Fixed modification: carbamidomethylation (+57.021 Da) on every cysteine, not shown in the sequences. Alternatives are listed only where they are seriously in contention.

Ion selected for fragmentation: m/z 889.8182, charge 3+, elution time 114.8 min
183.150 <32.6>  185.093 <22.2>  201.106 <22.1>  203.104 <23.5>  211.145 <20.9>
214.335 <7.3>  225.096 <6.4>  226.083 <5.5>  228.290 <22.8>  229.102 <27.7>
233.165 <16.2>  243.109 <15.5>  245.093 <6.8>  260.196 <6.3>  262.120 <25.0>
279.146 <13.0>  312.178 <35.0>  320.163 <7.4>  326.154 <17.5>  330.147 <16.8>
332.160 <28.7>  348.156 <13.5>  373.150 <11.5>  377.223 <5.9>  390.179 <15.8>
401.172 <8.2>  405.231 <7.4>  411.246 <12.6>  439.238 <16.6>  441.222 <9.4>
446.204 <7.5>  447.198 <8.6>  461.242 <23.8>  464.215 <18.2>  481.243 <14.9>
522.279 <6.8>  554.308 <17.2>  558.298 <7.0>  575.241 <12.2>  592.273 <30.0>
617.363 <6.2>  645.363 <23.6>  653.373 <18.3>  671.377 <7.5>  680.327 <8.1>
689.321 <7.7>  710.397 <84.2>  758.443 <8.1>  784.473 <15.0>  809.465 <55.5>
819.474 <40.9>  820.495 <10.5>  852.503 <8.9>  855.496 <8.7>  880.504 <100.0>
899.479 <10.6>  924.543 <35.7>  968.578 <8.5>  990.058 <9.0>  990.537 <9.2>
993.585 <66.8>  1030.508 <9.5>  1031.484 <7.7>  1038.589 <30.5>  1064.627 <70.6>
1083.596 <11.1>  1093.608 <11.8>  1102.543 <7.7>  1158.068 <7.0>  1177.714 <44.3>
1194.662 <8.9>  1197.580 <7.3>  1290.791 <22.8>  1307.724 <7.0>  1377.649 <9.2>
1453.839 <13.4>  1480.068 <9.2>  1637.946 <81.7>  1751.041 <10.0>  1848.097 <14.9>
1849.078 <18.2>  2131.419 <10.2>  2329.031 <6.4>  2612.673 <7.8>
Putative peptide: TTFNQPMPLPSYLLAIAVGVLEHR
Confidence in the match: very high
Molecular formula: C123H195N31O33S; Theoretical neutral mass: 2666.4254 Da; Precursor error: +2.8 ppm; Backbone bonds with an ion: 19 of 23; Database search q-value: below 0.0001; Source protein: Peptidase M1 leukotriene A4 hydrolase/aminopeptidase C-terminal domain-containing protein (732953, A0A8R2DLU4); Stretches of unproven order: F3-N4, P10-S11, H23-R24
Fragment ions: 183.15 (internal PL-CO) | 185.09 (b2-H2O) | 201.11 (internal PM-CO) | 203.10 (b2) | 211.15 (internal PL) | 229.10 (internal PM) | 243.11 (internal NQ) | 262.12 (internal FN) | 312.18 (y2) | 326.15 (internal PMP) | 330.15 (internal PSY-H2O) | 332.16 (b3-H2O) | 348.16 (internal PSY) | 390.18 (internal FNQ) | 405.23 (y7++) | 439.24 (internal PMPL) | 441.22 (y3) | 446.20 (b4-H2O) | 461.24 (internal LPSY) | 464.22 (b4) | 554.31 (y4) | 575.24 (b5-NH3) | 592.27 (b5) | 645.36 (internal PSYLLA) | 653.37 (y5) | 671.38 (internal PLPSYL) | 689.32 (b6) | 710.40 (y6) | 809.47 (y7) | 819.47 (y15++) | 880.50 (y8) | 924.54 (y17++) | 990.06 (y18++) | 993.59 (y9) | 1030.51 (b9) | 1038.59 (y19++) | 1064.63 (y10) | 1093.61 (y20-H2O++) | 1177.71 (y11) | 1197.58 (b11-NH3) | 1290.79 (y12) | 1377.65 (b12) | 1453.84 (y13) | 1637.95 (y15) | 1751.04 (y16) | 1848.10 (y17)

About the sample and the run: This one is from Bombyx mori. Conditions of this sample: material: whole animal; time: pupa, day 3 post-pupation; stage: pupa. Peptides were produced with trypsin as the protease. Note that the data were acquired on Orbitrap Exploris 480 with HCD fragmentation.